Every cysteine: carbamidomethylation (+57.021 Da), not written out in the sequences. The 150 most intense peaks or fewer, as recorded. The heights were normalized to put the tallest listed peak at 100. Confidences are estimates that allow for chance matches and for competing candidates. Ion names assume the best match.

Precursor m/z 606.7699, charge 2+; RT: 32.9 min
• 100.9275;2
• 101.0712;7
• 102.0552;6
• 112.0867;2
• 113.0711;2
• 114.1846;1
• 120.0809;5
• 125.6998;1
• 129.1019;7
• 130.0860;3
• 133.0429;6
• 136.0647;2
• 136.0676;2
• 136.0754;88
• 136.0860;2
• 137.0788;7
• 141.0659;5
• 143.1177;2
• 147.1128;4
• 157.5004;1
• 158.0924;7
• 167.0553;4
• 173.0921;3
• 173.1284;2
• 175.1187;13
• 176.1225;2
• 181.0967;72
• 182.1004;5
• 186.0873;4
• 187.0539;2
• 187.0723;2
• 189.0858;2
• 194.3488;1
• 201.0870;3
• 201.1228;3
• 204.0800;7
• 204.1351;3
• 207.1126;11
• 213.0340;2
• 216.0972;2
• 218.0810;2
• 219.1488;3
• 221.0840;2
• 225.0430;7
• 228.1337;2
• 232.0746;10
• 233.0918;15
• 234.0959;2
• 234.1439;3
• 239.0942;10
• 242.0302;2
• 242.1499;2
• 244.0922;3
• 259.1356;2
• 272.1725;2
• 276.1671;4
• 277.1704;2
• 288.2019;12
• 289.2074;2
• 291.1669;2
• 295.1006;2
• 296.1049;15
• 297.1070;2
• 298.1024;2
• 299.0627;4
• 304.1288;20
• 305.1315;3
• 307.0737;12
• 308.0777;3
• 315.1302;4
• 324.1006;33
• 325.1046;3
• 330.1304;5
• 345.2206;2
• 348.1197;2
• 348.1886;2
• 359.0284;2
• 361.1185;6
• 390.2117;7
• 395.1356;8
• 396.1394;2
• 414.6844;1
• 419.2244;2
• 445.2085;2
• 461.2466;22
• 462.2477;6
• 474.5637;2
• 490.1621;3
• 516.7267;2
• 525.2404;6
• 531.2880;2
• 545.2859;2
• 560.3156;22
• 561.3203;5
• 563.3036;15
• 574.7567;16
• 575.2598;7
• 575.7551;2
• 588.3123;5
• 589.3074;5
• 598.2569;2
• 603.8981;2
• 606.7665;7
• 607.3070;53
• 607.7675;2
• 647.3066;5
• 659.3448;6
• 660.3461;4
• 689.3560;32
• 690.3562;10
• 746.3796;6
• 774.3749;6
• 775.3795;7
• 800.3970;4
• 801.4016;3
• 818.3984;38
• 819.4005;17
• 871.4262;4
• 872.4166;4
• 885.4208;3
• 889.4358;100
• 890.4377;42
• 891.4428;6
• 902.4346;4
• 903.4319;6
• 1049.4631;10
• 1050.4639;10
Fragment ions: 102.06 (E immonium); 112.09 (R-NH3 immonium); 133.04 (C(cam) immonium); 136.08 (Y immonium); 137.08 (Y immonium+i); 158.09 (y1-NH3); 173.09 (int AE-CO); 175.12 (y1); 176.12 (y1+i); 186.09 (int AN); 201.09 (int AE); 204.08 (int CA-CO); 216.10 (int NT); 232.07 (int CA); 259.14 (y2-NH3); 276.17 (y2); 277.17 (y2+i); 296.10 (a2); 297.11 (a2+i); 324.10 (b2); 325.10 (b2+i); 330.13 (int AEE); 361.12 (int CAE); 390.21 (y3); 395.14 (b3); 396.14 (b3+i); 461.25 (y4); 462.25 (y4+i); 490.16 (int CAEE); 516.73 (y9-NH3^2); 525.24 (y9^2); 560.32 (y5); 561.32 (y5+i); 598.26 (precursor-NH3^2); 606.77 (precursor^2); 689.36 (y6); 690.36 (y6+i); 800.40 (y7-H2O); 801.40 (y7-H2O+i); 818.40 (y7); 819.40 (y7+i); 871.43 (y8-H2O); 872.42 (y8-NH3); 889.44 (y8); 890.44 (y8+i); 891.44 (y8+2i); 1049.46 (y9); 1050.46 (y9+i)
Assignment: YCAEEVANTR
ID confidence: 0.99
Elemental formula: C49H77N15O19S
Calculated monoisotopic mass: 1211.5241 Da
Mass error: +1.0 ppm
Explained intensity: 57%
Backbone bonds with an ion: 9 of 9
Protein: Conserved oligomeric Golgi complex subunit 6 (AXG93_3873s1100, A0A176VJL8)
Residues: 235-244
Neutral mass: 1211.525 Da
Order not shown by the fragments: none

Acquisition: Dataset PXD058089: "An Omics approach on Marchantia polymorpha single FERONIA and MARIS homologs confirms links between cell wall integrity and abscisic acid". The sample is from Marchantia polymorpha. The sample: run type: fraction series; material: thallus with rhizoids; pooled conditions: Tak-1, Tak-2, Mpfer-1, Mpmri-1; extract: strong cation exchange fractionation; fraction: SCX fraction 5. Enzyme: trypsin. Peptides were fragmented with HCD and the spectra were recorded on Q Exactive Plus.